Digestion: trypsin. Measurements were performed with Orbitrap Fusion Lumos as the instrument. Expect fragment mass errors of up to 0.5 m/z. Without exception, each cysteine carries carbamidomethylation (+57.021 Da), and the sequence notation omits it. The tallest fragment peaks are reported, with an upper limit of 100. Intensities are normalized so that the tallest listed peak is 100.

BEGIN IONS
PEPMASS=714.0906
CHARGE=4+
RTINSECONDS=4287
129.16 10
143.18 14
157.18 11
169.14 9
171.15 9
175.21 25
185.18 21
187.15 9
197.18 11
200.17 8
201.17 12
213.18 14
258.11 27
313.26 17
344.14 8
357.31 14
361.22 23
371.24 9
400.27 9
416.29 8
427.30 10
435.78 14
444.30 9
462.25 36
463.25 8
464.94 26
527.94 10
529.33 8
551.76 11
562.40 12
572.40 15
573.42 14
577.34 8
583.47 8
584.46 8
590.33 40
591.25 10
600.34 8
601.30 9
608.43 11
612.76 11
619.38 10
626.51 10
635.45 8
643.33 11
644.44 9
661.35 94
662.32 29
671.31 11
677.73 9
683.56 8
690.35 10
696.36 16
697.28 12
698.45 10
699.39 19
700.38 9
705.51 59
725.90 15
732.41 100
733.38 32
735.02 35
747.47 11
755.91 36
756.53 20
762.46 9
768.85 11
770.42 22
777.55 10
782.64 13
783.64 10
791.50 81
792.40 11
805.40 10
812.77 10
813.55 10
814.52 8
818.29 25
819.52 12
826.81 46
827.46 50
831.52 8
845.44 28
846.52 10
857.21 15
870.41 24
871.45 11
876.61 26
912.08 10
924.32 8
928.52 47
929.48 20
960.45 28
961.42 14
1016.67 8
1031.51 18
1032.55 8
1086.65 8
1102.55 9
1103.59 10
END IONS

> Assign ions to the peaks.
175.21 → y1 +R
361.22 → y3 +GE
462.25 → y4 +T
590.33 → y5 +Q
661.35 → y6 +A
732.41 → y7 +A
845.44 → y8 +L
960.45 → y9 +D
1031.51 → y10 +A
1102.55 → y11 +A
185.18 → b2 +LA
313.26 → b3 +Q
444.30 → b4 +M
583.47 → b10^2
755.91 → b13^2 +DDD
791.50 → b14^2 +A
826.81 → b15^2 +A
876.61 → b16^2 +V
912.08 → b17^2 +A
344.14 → y3-NH3
643.33 → y6-H2O
416.29 → a4
157.18 → a2 or y1-H2O
572.40 → b5 or y5-H2O
463.25 → y4 isotope
591.25 → y5 isotope
662.32 → y6 isotope
733.38 → y7 isotope
846.52 → y8 isotope
961.42 → y9 isotope
1032.55 → y10 isotope

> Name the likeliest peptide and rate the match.
LAQMQQLSHQDDDAAVAADLAAQTGER
Match probability: 99%

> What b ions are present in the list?
b2, b3, b4, b10, b13, b14, b15, b16 and b17.